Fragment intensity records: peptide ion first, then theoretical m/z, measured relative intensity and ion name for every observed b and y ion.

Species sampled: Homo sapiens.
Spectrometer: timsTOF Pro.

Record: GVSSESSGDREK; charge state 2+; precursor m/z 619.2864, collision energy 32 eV
BEGIN PEAKS
mz 244.129 intensity 59 = b3
mz 432.257 intensity 51 = y3
mz 547.236 intensity 37 = b6
mz 604.305 intensity 26 = y5
mz 691.337 intensity 54 = y6
mz 778.369 intensity 100 = y7
mz 806.316 intensity 9 = b9
mz 907.412 intensity 21 = y8
mz 994.444 intensity 46 = y9
mz 1081.476 intensity 44 = y10
END PEAKS

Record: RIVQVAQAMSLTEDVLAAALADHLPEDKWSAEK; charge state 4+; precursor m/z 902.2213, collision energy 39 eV
BEGIN PEAKS
mz 270.192 intensity 38 = b2
mz 334.216 intensity 22 = b6²⁺
mz 369.261 intensity 5 = b3
mz 398.245 intensity 27 = b7²⁺
mz 432.217 intensity 7 = y7²⁺
mz 433.764 intensity 100 = b8²⁺
mz 434.225 intensity 31 = y4
mz 497.319 intensity 22 = b4
mz 499.284 intensity 31 = b9²⁺
mz 542.800 intensity 51 = b10²⁺
mz 596.388 intensity 35 = b5
mz 599.342 intensity 8 = b11²⁺
mz 620.304 intensity 12 = y5
mz 649.866 intensity 16 = b12²⁺
mz 667.425 intensity 39 = b6
mz 727.849 intensity 26 = y12²⁺
mz 748.399 intensity 13 = y6
mz 763.368 intensity 13 = y13²⁺
mz 771.901 intensity 24 = b14²⁺
mz 795.484 intensity 28 = b7
mz 819.910 intensity 36 = y14²⁺
mz 855.428 intensity 15 = y15²⁺
mz 866.521 intensity 31 = b8
mz 890.947 intensity 16 = y16²⁺
mz 926.465 intensity 38 = y17²⁺
mz 983.007 intensity 35 = y18²⁺
mz 984.533 intensity 57 = b19²⁺
mz 997.561 intensity 23 = b9
mz 1032.542 intensity 10 = y19²⁺
mz 1084.593 intensity 12 = b10
mz 1089.521 intensity 19 = y9
mz 1090.055 intensity 49 = y20²⁺
mz 1154.576 intensity 20 = y21²⁺
mz 1202.605 intensity 14 = y10
mz 1205.100 intensity 28 = y22²⁺
mz 1261.642 intensity 11 = y23²⁺
mz 1305.158 intensity 14 = y24²⁺
mz 1370.679 intensity 11 = y25²⁺
mz 1372.226 intensity 20 = b26²⁺
mz 1406.197 intensity 35 = y26²⁺
mz 1454.691 intensity 5 = y12
END PEAKS

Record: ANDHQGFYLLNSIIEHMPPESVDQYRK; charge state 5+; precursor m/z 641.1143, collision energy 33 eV
BEGIN PEAKS
mz 297.672 intensity 47 = y4²⁺
mz 303.214 intensity 5 = y2
mz 355.185 intensity 18 = y5²⁺
mz 438.173 intensity 14 = b4
mz 448.235 intensity 15 = y7²⁺
mz 466.277 intensity 12 = y3
mz 467.196 intensity 35 = b8²⁺
mz 523.738 intensity 21 = b9²⁺
mz 561.283 intensity 5 = y9²⁺
mz 566.232 intensity 39 = b5
mz 594.336 intensity 37 = y4
mz 609.809 intensity 100 = y10²⁺
mz 623.253 intensity 34 = b6
mz 637.302 intensity 6 = b11²⁺
mz 675.330 intensity 39 = y11²⁺
mz 709.363 intensity 22 = y5
mz 737.360 intensity 20 = b13²⁺
mz 743.859 intensity 32 = y12²⁺
mz 770.322 intensity 37 = b7
mz 808.380 intensity 20 = y13²⁺
mz 808.431 intensity 15 = y6
mz 858.423 intensity 11 = b15²⁺
mz 864.922 intensity 10 = y14²⁺
mz 895.463 intensity 22 = y7
mz 921.464 intensity 29 = y15²⁺
mz 933.385 intensity 40 = b8
mz 1022.002 intensity 19 = y17²⁺
mz 1024.506 intensity 17 = y8
mz 1046.469 intensity 13 = b9
mz 1078.544 intensity 5 = y18²⁺
mz 1121.559 intensity 5 = y9
mz 1218.611 intensity 45 = y10
END PEAKS

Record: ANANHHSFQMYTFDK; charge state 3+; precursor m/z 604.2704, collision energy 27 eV
BEGIN PEAKS
mz 262.140 intensity 30 = y2
mz 337.163 intensity 54 = y5²⁺
mz 366.662 intensity 100 = b7²⁺
mz 402.683 intensity 92 = y6²⁺
mz 409.208 intensity 60 = y3
mz 440.196 intensity 67 = b8²⁺
mz 504.226 intensity 50 = b9²⁺
mz 508.226 intensity 61 = b5
mz 510.256 intensity 36 = y4
mz 540.247 intensity 58 = y8²⁺
mz 569.746 intensity 13 = b10²⁺
mz 645.285 intensity 37 = b6
mz 652.292 intensity 26 = y10²⁺
mz 673.319 intensity 75 = y5
mz 720.822 intensity 13 = y11²⁺
mz 732.317 intensity 26 = b7
mz 777.843 intensity 14 = y12²⁺
mz 804.360 intensity 60 = y6
mz 813.362 intensity 83 = y13²⁺
mz 832.849 intensity 15 = b14²⁺
mz 870.383 intensity 81 = y14²⁺
mz 879.386 intensity 24 = b8
mz 932.418 intensity 46 = y7
mz 1079.487 intensity 26 = y8
mz 1166.519 intensity 61 = y9
END PEAKS

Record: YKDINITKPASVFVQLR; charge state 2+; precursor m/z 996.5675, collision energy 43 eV
BEGIN PEAKS
mz 515.330 intensity 30 = y4
mz 520.277 intensity 100 = b4
mz 634.320 intensity 48 = b5
mz 747.404 intensity 41 = b6
mz 1016.589 intensity 32 = y9
mz 1144.684 intensity 15 = y10
END PEAKS

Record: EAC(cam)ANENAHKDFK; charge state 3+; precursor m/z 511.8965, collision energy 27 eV
BEGIN PEAKS
mz 294.181 intensity 60 = y2
mz 337.685 intensity 52 = y5²⁺
mz 409.208 intensity 45 = y3
mz 430.225 intensity 86 = y7²⁺
mz 494.746 intensity 46 = y8²⁺
mz 537.303 intensity 52 = y4
mz 551.767 intensity 100 = y9²⁺
mz 587.286 intensity 14 = y10²⁺
mz 667.301 intensity 67 = y11²⁺
mz 674.362 intensity 57 = y5
mz 702.820 intensity 26 = y12²⁺
mz 859.442 intensity 72 = y7
mz 1102.528 intensity 16 = y9
END PEAKS

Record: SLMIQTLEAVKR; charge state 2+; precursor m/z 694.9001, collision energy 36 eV
BEGIN PEAKS
mz 201.123 intensity 83 = b2
mz 303.214 intensity 55 = y2
mz 332.164 intensity 89 = b3
mz 402.282 intensity 34 = y3
mz 445.248 intensity 23 = b4
mz 473.319 intensity 42 = y4
mz 573.307 intensity 30 = b5
mz 602.362 intensity 73 = y5
mz 674.354 intensity 8 = b6
mz 715.446 intensity 81 = y6
mz 787.438 intensity 19 = b7
mz 816.494 intensity 83 = y7
mz 916.481 intensity 30 = b8
mz 944.552 intensity 90 = y8
mz 987.518 intensity 20 = b9
mz 1057.636 intensity 100 = y9
mz 1188.677 intensity 30 = y10
END PEAKS

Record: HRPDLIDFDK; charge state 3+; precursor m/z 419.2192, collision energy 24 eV
BEGIN PEAKS
mz 253.627 intensity 95 = b4²⁺
mz 262.140 intensity 33 = y2
mz 294.167 intensity 32 = b2
mz 310.169 intensity 30 = b5²⁺
mz 366.711 intensity 27 = b6²⁺
mz 409.208 intensity 28 = y3
mz 424.225 intensity 86 = b7²⁺
mz 506.247 intensity 100 = b4
mz 524.235 intensity 51 = y4
mz 555.272 intensity 37 = b9²⁺
mz 559.796 intensity 4 = y9²⁺
mz 619.331 intensity 86 = b5
mz 637.319 intensity 20 = y5
mz 732.415 intensity 10 = b6
mz 847.442 intensity 46 = b7
mz 865.430 intensity 29 = y7
mz 994.510 intensity 5 = b8
END PEAKS

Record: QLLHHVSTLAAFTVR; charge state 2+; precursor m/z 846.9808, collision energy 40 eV
BEGIN PEAKS
mz 375.235 intensity 81 = y3
mz 492.293 intensity 74 = b4
mz 522.303 intensity 64 = y4
mz 629.352 intensity 47 = b5
mz 728.420 intensity 100 = b6
mz 815.452 intensity 58 = b7
mz 916.500 intensity 91 = b8
mz 965.541 intensity 87 = y9
mz 1029.584 intensity 40 = b9
mz 1064.610 intensity 45 = y10
mz 1201.669 intensity 72 = y11
mz 1338.728 intensity 21 = y12
END PEAKS

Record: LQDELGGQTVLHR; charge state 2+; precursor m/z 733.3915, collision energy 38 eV
BEGIN PEAKS
mz 242.150 intensity 32 = b2
mz 312.178 intensity 54 = y2
mz 357.177 intensity 55 = b3
mz 425.262 intensity 93 = y3
mz 486.219 intensity 67 = b4
mz 524.330 intensity 32 = y4
mz 599.304 intensity 23 = b5
mz 625.378 intensity 40 = y5
mz 656.325 intensity 29 = b6
mz 713.346 intensity 20 = b7
mz 753.437 intensity 53 = y6
mz 810.458 intensity 69 = y7
mz 841.405 intensity 18 = b8
mz 867.480 intensity 100 = y8
mz 942.453 intensity 27 = b9
mz 980.564 intensity 79 = y9
mz 1041.521 intensity 14 = b10
mz 1109.606 intensity 29 = y10
mz 1224.633 intensity 16 = y11
END PEAKS

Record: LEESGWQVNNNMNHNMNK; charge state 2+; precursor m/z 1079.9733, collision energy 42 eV
BEGIN PEAKS
mz 261.156 intensity 71 = y2
mz 506.239 intensity 46 = y4
mz 643.298 intensity 100 = y5
mz 702.309 intensity 23 = b6
mz 757.341 intensity 79 = y6
mz 929.436 intensity 44 = b8
mz 1157.522 intensity 21 = b10
mz 1329.579 intensity 48 = y11
END PEAKS

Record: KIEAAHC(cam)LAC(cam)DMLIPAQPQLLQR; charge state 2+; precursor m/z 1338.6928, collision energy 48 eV
BEGIN PEAKS
mz 371.229 intensity 17 = b3
mz 416.262 intensity 100 = y3
mz 513.303 intensity 17 = b5
mz 529.346 intensity 37 = y4
mz 754.457 intensity 58 = y6
mz 882.516 intensity 86 = y7
mz 1050.605 intensity 22 = y9
mz 1276.774 intensity 18 = y11
END PEAKS